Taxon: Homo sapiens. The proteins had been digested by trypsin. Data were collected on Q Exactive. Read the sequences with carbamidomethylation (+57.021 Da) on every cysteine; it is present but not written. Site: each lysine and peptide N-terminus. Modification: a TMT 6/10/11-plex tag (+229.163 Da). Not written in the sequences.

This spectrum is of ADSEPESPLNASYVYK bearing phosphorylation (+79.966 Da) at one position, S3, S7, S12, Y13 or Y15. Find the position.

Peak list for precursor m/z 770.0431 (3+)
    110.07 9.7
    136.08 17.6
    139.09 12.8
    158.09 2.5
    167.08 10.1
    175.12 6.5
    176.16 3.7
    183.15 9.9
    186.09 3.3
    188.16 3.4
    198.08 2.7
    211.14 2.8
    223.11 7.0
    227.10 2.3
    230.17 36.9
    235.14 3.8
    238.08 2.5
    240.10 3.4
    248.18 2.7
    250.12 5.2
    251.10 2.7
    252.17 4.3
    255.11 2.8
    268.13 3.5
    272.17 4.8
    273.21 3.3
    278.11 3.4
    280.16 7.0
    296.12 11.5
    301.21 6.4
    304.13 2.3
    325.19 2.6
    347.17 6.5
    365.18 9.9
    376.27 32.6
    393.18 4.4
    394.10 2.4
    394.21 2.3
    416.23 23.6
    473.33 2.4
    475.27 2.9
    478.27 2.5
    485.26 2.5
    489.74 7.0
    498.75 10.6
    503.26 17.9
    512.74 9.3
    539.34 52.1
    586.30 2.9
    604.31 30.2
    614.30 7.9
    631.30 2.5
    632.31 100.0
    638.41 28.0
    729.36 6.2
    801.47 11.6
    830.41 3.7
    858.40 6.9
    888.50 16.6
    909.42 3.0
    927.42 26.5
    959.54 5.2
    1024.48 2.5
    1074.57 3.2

The site of modification is S7; the peptide is ADSEPES[Phospho]PLNASYVYK. b3 at 503.26, b4 at 632.31 and b6 at 858.40 can be matched with the modification on S7, but not with it on S3. Fits S7, not S12: y5 at 888.50 and y6 at 959.54. S7 accounts for y4 at 801.47, y5 at 888.50 and y6 at 959.54, which Y13 cannot do.

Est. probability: 99%
Ions assigned:
  136.08 Imm-Y
  158.09 internal NA-28
  183.15 internal PL-28
  186.09 internal NA
  211.14 internal PL
  223.11 internal SY-28
  227.10 internal EP
  230.17 cleaved tag
  251.10 internal SY
  273.21 a1
  301.21 b1
  325.19 internal PLN
  376.27 y1
  394.10 internal PES[Phospho]
  416.23 b2
  475.27 a3
  485.26 b3-18
  503.26 b3
  539.34 y2
  604.31 a4
  614.30 b4-18
  632.31 b4
  638.41 y3
  729.36 b5
  801.47 y4
  830.41 a6
  858.40 b6
  888.50 y5
  927.42 b7-98
  959.54 y6
  1024.48 b8-98